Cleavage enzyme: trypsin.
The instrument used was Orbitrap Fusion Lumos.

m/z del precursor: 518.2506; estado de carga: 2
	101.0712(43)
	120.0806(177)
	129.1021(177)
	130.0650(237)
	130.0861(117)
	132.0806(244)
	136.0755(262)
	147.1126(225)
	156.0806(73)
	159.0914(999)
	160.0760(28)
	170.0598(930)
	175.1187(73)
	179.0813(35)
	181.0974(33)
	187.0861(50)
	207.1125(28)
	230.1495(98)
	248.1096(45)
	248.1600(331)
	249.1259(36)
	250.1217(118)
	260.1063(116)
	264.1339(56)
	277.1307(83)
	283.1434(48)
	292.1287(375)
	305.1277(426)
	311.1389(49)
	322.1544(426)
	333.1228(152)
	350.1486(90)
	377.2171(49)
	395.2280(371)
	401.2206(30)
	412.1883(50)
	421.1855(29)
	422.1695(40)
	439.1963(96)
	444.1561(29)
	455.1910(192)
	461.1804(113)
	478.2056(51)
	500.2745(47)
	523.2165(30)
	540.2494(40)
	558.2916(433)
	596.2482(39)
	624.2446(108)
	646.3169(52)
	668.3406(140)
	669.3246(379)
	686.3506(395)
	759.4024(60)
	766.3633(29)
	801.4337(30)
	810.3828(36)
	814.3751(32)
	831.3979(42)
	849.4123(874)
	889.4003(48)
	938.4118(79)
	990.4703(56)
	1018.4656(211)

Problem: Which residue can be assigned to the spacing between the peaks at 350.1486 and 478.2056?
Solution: The difference is 128.0570, which corresponds to glutamine (Q), residue mass 128.0586.

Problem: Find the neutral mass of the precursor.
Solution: (m/z − 1.00728) × 2 = 1034.487 Da.

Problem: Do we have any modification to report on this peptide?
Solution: Negative.

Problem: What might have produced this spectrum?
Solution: WYQYFTK - near certain

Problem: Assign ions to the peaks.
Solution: immonium Q 101.0712 | immonium F 120.0806 | y1-18 129.1021 | y1-17 130.0861 | immonium Y 136.0755 | y1 147.1126 | immonium W 159.0914 | y2-18 230.1495 | y2 248.1600 | int(YQ-28) 264.1339 | int(YF-28) 283.1434 | int(YQ) 292.1287 | int(YF) 311.1389 | a2 322.1544 | b2 350.1486 | y3-18 377.2171 | y3 395.2280 | int(YFT) 412.1883 | int(QYF) 439.1963 | int(YQY) 455.1910 | b3-17 461.1804 | b3 478.2056 | y4 558.2916 | b4-17 624.2446 | y5-18 668.3406 | y5-17 669.3246 | y5 686.3506 | y6-18 831.3979 | y6 849.4123

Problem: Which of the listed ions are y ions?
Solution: y1, y2, y3, y4, y5 and y6.

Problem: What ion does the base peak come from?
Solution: The peak at m/z 159.0914 belongs to immonium W, i.e. the immonium ion of tryptophan.

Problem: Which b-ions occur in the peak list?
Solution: b2 and b3.